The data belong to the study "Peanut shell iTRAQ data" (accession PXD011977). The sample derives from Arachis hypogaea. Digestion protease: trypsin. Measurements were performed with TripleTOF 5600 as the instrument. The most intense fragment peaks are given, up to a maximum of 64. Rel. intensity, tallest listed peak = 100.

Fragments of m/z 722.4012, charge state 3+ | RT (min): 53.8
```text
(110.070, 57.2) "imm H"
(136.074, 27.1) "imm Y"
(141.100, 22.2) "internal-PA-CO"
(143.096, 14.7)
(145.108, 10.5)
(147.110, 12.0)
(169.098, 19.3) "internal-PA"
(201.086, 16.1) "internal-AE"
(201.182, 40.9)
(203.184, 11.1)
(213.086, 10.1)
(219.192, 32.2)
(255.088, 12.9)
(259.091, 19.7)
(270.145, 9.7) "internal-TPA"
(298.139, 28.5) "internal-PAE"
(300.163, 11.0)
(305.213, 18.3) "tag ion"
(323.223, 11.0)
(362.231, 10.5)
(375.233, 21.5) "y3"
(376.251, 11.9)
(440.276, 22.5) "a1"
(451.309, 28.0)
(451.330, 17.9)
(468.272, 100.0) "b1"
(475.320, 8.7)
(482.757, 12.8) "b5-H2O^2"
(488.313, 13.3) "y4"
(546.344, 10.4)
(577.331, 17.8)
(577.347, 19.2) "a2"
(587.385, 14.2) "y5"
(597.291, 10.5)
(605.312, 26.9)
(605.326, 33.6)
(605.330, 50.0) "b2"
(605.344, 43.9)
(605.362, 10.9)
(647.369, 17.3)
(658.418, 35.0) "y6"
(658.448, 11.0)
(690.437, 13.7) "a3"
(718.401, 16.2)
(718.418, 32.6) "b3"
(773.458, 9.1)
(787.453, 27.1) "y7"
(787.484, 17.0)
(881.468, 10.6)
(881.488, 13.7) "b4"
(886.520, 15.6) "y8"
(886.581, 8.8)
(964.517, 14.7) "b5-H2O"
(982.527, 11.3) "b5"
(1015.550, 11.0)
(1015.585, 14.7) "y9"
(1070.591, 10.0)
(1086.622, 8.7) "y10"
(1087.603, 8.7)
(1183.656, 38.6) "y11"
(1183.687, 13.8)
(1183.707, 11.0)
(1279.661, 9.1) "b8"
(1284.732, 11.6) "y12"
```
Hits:
#1 [+304.2054]-YHLYTPAEVEAVISRL (confident, 99%)
Chemical formula: C93[13C]7H157N24[15N]O28
Monoisotopic mass: 2164.1835 Da
Error: -0.8 ppm